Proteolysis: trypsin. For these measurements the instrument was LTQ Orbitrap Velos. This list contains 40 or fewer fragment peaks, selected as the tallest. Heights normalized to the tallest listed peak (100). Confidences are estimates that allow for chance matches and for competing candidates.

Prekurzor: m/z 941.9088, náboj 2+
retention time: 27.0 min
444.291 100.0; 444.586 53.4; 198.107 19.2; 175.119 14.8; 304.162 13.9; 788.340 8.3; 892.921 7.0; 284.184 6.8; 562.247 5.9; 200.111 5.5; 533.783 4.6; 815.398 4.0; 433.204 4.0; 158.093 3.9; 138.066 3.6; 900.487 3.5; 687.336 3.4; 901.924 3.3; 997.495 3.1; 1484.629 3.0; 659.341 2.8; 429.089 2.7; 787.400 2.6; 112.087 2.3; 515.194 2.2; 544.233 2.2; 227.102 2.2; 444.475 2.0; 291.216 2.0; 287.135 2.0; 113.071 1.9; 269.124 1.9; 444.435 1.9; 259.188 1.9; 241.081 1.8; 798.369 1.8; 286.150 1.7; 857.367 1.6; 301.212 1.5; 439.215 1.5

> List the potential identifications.
1. [+144.1021]-RPC[+57.0215]EQIS[+79.9663]PEEEER [99%]

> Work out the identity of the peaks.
[(112.087, "immonium R-NH3"), (158.093, "y1-NH3"), (175.119, "y1"), (286.150, "y2-H2O"), (287.135, "y2-NH3"), (301.212, "b1"), (304.162, "y2"), (433.204, "y3"), (515.194, "internal PC[+57.0215]EQ"), (544.233, "y4-H2O"), (562.247, "y4"), (659.341, "a4"), (687.336, "b4"), (787.400, "a5"), (788.340, "y6"), (798.369, "b5-NH3"), (815.398, "b5"), (857.367, "y7-H3PO4"), (892.921, "prec-H3PO4++"), (997.495, "b7-H3PO4"), (1484.629, "y12-H3PO4")]

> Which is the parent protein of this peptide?
Fos-related antigen 1 (FOSL1, P15407), residues 95 to 107.